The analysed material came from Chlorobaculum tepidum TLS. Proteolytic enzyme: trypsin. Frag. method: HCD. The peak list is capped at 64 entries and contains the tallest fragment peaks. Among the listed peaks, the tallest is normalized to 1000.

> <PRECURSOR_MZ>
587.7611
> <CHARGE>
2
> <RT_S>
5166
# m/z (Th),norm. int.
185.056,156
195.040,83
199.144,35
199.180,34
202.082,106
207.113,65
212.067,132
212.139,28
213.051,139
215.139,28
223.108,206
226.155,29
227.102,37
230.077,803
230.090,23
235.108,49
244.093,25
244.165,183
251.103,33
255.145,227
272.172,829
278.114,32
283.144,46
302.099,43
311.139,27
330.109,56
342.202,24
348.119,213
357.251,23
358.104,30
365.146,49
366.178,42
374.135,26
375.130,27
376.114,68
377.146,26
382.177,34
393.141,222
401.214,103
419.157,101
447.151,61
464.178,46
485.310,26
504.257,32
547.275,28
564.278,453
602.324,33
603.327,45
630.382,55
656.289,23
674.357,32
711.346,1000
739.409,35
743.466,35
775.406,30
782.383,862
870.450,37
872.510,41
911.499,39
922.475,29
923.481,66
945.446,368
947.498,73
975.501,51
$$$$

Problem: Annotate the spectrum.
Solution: a2 at 202.082, YA-CO internal at 207.113, b2-H2O at 212.067, b2-NH3 at 213.051, EP internal at 227.102, b2 at 230.077, YA internal at 235.108, y2-NH3 at 255.145, y2 at 272.172, NY internal at 278.114, FY-CO internal at 283.144, FY internal at 311.139, a3 at 365.146, b3-H2O at 375.130, b3-NH3 at 376.114, YAF internal at 382.177, b3 at 393.141, y3 at 401.214, b4-NH3 at 447.151, b4 at 464.178, y4 at 564.278, y5 at 711.346, y6 at 782.383, y7 at 945.446

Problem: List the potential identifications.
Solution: DNYAFYEPR [very high, 99%]